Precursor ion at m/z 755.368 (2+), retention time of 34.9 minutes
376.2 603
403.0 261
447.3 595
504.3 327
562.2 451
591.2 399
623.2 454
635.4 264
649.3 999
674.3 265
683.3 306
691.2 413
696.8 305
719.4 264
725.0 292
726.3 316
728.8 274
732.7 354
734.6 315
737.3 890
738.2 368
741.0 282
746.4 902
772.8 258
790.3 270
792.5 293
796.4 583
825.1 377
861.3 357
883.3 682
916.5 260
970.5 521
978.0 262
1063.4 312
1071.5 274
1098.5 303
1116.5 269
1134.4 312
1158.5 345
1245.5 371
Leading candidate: TYSSTSSFSDAK[+229.1629] 99%
Chemical formula: C62[13C]4H101N14[15N]O25
Explained intensity: 50%
From protein: Nostrin (NOSTRIN, Q8IVI9)
Neutral mass: 1508.721 Da
Ions assigned:
376.2 → y1
447.3 → y2
562.2 → y3
623.2 → y10²⁺
649.3 → y4
746.4 → precursor-H2O²⁺
796.4 → y5
861.3 → b8
883.3 → y6
970.5 → y7
1063.4 → b10
1071.5 → y8
1116.5 → b11-H2O
1134.4 → b11
1158.5 → y9
1245.5 → y10

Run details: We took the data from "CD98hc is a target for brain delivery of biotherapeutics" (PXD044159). Sample: Homo sapiens. Digest: trypsin. Spectra were acquired by CID fragmentation; the instrument was Orbitrap Fusion. MS2 resolution: low (0.5 m/z tolerance).